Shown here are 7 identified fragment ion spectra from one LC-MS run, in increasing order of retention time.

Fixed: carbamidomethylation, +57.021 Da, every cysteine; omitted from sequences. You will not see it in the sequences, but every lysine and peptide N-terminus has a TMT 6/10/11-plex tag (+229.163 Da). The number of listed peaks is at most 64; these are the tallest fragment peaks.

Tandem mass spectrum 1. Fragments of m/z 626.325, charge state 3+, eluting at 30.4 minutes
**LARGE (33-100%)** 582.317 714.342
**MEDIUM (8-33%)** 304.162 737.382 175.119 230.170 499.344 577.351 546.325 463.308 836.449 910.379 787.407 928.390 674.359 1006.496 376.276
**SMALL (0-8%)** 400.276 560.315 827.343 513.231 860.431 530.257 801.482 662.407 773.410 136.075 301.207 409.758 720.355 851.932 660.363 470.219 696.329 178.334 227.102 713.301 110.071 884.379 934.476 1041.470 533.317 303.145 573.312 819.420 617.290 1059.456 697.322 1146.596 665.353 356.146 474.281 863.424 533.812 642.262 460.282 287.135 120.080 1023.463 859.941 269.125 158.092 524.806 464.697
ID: AVVYRETDPSPEER, 99%
Explained intensity: 65%
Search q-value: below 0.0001
From protein: Band 4.1-like protein 1 (EPB41L1, Q9H4G0)
Observed mass: 1875.953 Da
Fragment ions:
  136.075 immonium Y
  158.092 y1-NH3
  175.119 y1
  227.102 internal-PE
  230.170 intact tag
  287.135 y2-NH3
  301.207 b1
  304.162 y2
  356.146 internal-PEE
  400.276 b2
  409.758 b5++
  474.281 b6++
  499.344 b3
  513.231 y4-NH3
  524.806 b7++
  530.257 y4
  573.312 b8-H2O++
  582.317 b8++
  617.290 y5
  662.407 b4
  665.353 b10-H2O++
  674.359 b10++
  696.329 y6-H2O
  697.322 y6-NH3
  714.342 y6
  787.407 b12++
  801.482 b5-NH3
  851.932 b13++
  1059.456 y9
  1146.596 b8-NH3

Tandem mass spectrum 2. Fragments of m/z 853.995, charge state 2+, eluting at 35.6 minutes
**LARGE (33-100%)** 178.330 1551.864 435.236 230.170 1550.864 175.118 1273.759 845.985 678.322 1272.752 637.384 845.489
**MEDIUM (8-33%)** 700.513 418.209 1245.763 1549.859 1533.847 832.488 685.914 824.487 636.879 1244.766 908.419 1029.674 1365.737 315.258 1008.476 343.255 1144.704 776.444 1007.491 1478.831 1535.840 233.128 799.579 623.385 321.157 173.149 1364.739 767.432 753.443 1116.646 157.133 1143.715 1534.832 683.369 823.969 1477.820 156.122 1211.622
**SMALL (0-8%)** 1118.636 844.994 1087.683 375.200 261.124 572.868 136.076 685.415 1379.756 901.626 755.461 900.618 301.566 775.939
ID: LKVTEGGEPYR, 99%
Explained intensity: 51%
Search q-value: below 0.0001
From protein: Neutral alpha-glucosidase AB (GANAB, Q14697)
Observed mass: 1705.975 Da
Fragment ions:
  136.076 immonium Y
  175.118 y1
  230.170 intact tag
  315.258 a1
  321.157 y2-NH3
  343.255 b1
  418.209 y3-NH3
  435.236 y3
  636.879 b8++
  678.322 y6
  685.415 b9++
  700.513 b2
  799.579 b3
  844.994 parent-H2O++
  845.489 parent-NH3++
  845.985 parent-NH3++ isotope
  900.618 b4
  901.626 b4 isotope
  908.419 y8
  1007.491 y9
  1029.674 b5
  1143.715 b7
  1244.766 a8
  1245.763 a8 isotope
  1272.752 b8
  1273.759 b8 isotope
  1364.739 y10
  1365.737 y10 isotope

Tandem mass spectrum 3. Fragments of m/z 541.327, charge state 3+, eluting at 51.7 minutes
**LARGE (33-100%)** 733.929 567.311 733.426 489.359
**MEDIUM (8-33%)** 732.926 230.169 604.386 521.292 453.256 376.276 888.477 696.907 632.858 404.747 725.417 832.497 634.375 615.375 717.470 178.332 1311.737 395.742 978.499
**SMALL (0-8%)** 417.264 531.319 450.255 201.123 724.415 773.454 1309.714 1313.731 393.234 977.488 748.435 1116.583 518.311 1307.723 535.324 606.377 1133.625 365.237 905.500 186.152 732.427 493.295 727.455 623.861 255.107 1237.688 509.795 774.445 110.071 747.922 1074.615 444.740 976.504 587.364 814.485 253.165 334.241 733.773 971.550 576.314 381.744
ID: YGAIRDIDLK, 99%
Explained intensity: 50%
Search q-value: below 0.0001
From protein: Serine/arginine-rich splicing factor 1 (SRSF1, Q07955)
Observed mass: 1620.959 Da
Fragment ions:
  230.169 intact tag
  365.237 a1
  376.276 y1
  393.234 b1
  395.742 b5++
  444.740 b6-NH3++
  450.255 b2
  453.256 b6++
  489.359 y2
  493.295 a3
  509.795 b7++
  521.292 b3
  535.324 parent-H2O+++
  567.311 b8++
  587.364 y3-NH3
  604.386 y3
  606.377 a4
  615.375 y9++
  634.375 b4
  717.470 y4
  773.454 b5-NH3
  814.485 y5-H2O
  832.497 y5
  888.477 b6-NH3
  905.500 b6
  1116.583 b8-NH3
  1133.625 b8

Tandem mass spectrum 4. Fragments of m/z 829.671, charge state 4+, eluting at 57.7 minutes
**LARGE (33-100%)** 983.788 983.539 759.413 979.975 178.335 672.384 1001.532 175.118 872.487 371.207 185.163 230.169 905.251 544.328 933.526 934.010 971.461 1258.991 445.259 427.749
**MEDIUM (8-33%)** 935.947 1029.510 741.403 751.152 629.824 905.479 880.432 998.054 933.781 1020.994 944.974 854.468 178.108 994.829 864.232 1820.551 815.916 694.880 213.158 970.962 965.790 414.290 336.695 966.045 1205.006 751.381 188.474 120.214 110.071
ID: SQVQSLEQEVAQEEGTSQALREEAQRR, 90%
Explained intensity: 47%
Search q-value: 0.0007
From protein: Centrosomal protein of 85 kDa (CEP85, Q6P2H3)
Observed mass: 3314.655 Da
Fragment ions:
  175.118 y1
  230.169 intact tag
  445.259 b2
  544.328 b3
  672.384 b4
  741.403 b5-H2O
  751.381 y13++
  759.413 b5
  815.916 y14++
  872.487 b6
  880.432 y15++
  935.947 y16-NH3++
  970.962 y17-H2O++
  971.461 y17-NH3++
  979.975 y17++
  983.539 b7-H2O
  1001.532 b7
  1020.994 y18-NH3++
  1029.510 y18++

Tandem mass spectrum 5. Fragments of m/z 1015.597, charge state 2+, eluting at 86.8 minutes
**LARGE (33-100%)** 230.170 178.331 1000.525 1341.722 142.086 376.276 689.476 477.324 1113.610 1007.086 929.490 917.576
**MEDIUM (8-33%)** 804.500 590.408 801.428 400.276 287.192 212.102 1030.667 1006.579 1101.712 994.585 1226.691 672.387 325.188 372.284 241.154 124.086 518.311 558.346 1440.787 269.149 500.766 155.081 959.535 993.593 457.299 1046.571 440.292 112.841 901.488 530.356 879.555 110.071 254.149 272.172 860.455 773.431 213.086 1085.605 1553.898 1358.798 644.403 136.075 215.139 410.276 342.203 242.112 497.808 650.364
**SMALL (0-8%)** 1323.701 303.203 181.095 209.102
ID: GIGTNEQAIIDVLTK, 99%
Explained intensity: 60%
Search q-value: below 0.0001
Observed mass: 2029.179 Da
Fragment ions:
  215.139 internal-LT
  230.170 intact tag
  287.192 b1
  342.203 internal-IID
  372.284 a2
  376.276 y1
  400.276 b2
  457.299 b3
  477.324 y2
  558.346 b4
  590.408 y3
  672.387 b5
  689.476 y4
  773.431 a6
  801.428 b6
  804.500 y5
  901.488 a7
  917.576 y6
  929.490 b7
  1000.525 b8
  1007.086 parent-NH3++
  1030.667 y7
  1101.712 y8
  1113.610 b9
  1226.691 b10
  1323.701 b11-H2O
  1341.722 b11
  1358.798 y10
  1440.787 b12

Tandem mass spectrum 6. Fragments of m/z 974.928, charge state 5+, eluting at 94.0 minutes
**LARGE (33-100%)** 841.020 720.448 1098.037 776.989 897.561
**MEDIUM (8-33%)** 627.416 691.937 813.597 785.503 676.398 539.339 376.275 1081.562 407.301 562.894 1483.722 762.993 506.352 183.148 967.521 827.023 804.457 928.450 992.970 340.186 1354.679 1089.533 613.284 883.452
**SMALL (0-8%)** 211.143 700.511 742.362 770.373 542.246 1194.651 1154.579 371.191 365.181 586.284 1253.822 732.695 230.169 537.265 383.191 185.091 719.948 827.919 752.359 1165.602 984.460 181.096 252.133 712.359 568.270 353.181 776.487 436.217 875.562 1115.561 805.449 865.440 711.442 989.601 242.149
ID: KIIPTLEEGLQLPSPTATSQLPLESDAVECLNYQHYK, 99%
Explained intensity: 82%
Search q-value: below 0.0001
From protein: Heterogeneous nuclear ribonucleoprotein K (HNRNPK, P61978)
Observed mass: 4869.604 Da
Fragment ions:
  183.148 internal-IP-CO
  185.091 internal-PS
  211.143 internal-IP
  230.169 intact tag
  242.149 internal-LQ
  340.186 internal-PLE
  371.191 internal-PTAT
  376.275 y1
  383.191 internal-PSPT
  407.301 b3++
  506.352 b5++
  539.339 y2
  542.246 internal-PLESD
  562.894 b6++
  586.284 internal-PTATSQ
  613.284 internal-PLESDA
  627.416 b7++
  676.398 y3
  691.937 b8++
  700.511 b2
  711.442 b9-H2O++
  720.448 b9++
  742.362 y9++
  776.989 b10++
  804.457 y4
  813.597 b3
  841.020 b11++
  897.561 b12++
  928.450 y13++
  967.521 y5
  984.460 y14-NH3++
  989.601 b14++
  992.970 y14++
  1081.562 y6
  1089.533 y16-NH3++
  1098.037 y16++
  1154.579 y17++
  1194.651 y7
  1253.822 b7
  1354.679 y8
  1483.722 y9

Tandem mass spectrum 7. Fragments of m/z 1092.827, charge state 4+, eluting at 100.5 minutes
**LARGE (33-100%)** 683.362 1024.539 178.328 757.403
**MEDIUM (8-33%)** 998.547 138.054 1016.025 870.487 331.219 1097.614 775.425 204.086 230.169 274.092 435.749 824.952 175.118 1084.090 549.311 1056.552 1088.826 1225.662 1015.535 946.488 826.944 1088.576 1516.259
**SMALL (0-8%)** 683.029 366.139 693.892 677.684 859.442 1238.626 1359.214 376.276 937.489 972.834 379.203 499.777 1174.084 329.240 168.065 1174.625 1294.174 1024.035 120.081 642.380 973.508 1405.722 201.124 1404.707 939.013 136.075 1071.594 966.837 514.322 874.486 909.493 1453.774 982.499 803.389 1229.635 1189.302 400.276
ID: VANQDLQVQLDQALQQALDPNSKGNSLFAEVEDRR, 90%
Explained intensity: 53%
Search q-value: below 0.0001
From protein: Protein Spindly (SPDL1, Q96EA4)
Observed mass: 4367.279 Da
Fragment ions:
  120.081 immonium F
  175.118 y1
  201.124 internal-SL
  230.169 intact tag
  329.240 b1
  331.219 y2
  400.276 b2
  514.322 b3
  642.380 b4
  683.362 y16+++
  757.403 b5
  870.487 b6
  998.547 b7
  1015.535 y16-H2O++
  1016.025 y16-NH3++
  1024.539 y16++
  1088.576 parent-NH3++++
  1088.826 parent-NH3++++ isotope
  1097.614 b8
  1225.662 b9
  1229.635 y20-NH3++
  1453.774 b11

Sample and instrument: The biological source of the sample is Homo sapiens. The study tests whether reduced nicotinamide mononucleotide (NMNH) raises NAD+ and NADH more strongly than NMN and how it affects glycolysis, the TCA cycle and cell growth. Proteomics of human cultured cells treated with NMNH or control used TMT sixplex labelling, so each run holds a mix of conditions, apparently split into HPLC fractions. Proteins were proteolysed with trypsin. Data were collected with HCD fragmentation on Orbitrap Fusion Lumos.